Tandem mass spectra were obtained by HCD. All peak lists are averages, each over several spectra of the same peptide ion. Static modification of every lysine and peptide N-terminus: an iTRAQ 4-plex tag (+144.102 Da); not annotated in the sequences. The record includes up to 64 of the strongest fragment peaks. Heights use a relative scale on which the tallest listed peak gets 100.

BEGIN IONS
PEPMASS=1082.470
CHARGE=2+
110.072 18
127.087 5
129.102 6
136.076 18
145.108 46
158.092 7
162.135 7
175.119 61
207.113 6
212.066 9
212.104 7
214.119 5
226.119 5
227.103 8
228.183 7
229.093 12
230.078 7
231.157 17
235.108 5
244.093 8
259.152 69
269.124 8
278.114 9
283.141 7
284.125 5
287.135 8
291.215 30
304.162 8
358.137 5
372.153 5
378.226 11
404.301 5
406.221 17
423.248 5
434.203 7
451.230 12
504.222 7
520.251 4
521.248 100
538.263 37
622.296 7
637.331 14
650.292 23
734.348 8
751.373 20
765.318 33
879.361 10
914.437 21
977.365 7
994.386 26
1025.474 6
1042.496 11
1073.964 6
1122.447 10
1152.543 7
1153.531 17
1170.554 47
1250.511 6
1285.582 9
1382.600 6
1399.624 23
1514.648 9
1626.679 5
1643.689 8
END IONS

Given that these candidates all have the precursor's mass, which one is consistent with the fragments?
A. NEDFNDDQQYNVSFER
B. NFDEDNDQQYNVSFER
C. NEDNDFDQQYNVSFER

NFDEDNDQQYNVSFER, option B. Matching the b and y ions to the spectrum gives 18 for A, 23 for B and 16 for C.

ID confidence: high, 99%
Ion assignments: 136.076 imm Y; 145.108 intact tag; 158.092 y(1)-NH3; 175.119 y(1); 207.113 int(SF-CO); 214.119 int(NV); 230.078 int(DN); 231.157 a(1); 235.108 int(SF); 244.093 int(DQ); 259.152 b(1); 278.114 int(YN); 287.135 y(2)-NH3; 304.162 y(2); 358.137 int(NDQ); 372.153 int(DQQ); 378.226 a(2); 406.221 b(2); 434.203 y(3)-NH3; 451.230 y(3); 504.222 b(3)-NH3; 520.251 y(4)-H2O; 521.248 b(3); 538.263 y(4); 622.296 a(4); 637.331 y(5); 650.292 b(4); 734.348 y(6)-NH3; 751.373 y(6); 765.318 b(5); 879.361 b(6); 914.437 y(7); 977.365 b(7)-NH3; 994.386 b(7); 1025.474 y(8)-NH3; 1042.496 y(8); 1073.964 prec-NH3^2; 1122.447 b(8); 1152.543 y(9)-H2O; 1153.531 y(9)-NH3; 1170.554 y(9); 1250.511 b(9); 1285.582 y(10); 1382.600 y(11)-NH3; 1399.624 y(11); 1514.648 y(12); 1626.679 b(12); 1643.689 y(13)